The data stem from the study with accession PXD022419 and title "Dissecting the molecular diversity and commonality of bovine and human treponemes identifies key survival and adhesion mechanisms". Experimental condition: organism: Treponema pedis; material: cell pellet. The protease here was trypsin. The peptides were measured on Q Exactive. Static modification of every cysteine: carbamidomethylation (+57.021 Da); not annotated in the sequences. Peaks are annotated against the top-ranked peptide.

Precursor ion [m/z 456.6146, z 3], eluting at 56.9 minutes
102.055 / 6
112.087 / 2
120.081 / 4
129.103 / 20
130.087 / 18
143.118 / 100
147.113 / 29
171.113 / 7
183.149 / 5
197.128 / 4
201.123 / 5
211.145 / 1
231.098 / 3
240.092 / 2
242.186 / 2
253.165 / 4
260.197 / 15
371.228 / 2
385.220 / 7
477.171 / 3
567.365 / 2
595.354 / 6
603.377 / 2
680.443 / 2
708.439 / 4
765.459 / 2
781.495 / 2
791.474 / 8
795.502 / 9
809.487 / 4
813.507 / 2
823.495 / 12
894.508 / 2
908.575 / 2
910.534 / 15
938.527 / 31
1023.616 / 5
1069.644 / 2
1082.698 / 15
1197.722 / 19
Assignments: y1 at 147.113; y2 at 260.197; y5 at 603.377; y7 at 813.507; y9 at 1082.698; y10 at 1197.722; b2 at 171.113; b7 at 765.459; y1-H2O at 129.103; y1-NH3 at 130.087; y2-H2O at 242.186; y3-H2O at 371.228; y7-H2O at 795.502; a2 at 143.118; int PI-CO at 183.149; int PI at 211.145; int TE at 231.098; int DLR at 385.220; imm. E at 102.055; imm. R-NH3 at 112.087
Potential peptides: {"GIDLRPILTELK": 0.99}
Mods: none; Mass error: +2.6 ppm; Intensity explained: 69%; Bonds covered: 6 of 11; Source protein: DHH super (TPE_0165, S6A2I0); Position in protein: 346-357; Stretches of unproven order: G1-I2, L4-R5, P6-I7, L8-E10